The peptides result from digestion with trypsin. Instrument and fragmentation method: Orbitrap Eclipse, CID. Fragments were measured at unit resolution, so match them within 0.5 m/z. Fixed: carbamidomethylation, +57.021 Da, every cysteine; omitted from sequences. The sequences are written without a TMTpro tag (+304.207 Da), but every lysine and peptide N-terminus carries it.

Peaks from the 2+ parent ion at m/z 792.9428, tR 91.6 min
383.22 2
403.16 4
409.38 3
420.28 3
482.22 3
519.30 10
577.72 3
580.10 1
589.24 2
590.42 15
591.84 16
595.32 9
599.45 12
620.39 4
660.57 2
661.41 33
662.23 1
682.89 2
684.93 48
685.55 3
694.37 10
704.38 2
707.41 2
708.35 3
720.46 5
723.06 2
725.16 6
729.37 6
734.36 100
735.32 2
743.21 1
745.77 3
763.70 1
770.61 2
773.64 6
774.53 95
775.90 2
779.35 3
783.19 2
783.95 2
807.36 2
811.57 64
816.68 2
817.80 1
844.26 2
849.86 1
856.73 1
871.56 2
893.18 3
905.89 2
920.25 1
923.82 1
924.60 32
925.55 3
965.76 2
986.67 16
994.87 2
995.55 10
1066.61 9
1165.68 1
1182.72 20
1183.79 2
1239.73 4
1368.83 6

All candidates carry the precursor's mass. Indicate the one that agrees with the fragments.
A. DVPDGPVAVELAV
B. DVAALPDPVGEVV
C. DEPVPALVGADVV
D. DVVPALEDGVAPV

B fits best.

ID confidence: confident, 99%
Annotation: 403.16 = y4, 420.28 = b1, 519.30 = b2, 590.42 = b3, 599.45 = y6, 661.41 = b4, 662.23 = b4 isotope, 774.53 = b5, 783.95 = precursor-H2O++, 811.57 = y8, 871.56 = b6, 924.60 = y9, 925.55 = y9 isotope, 986.67 = b7, 995.55 = y10, 1066.61 = y11, 1182.72 = b9, 1183.79 = b9 isotope, 1239.73 = b10, 1368.83 = b11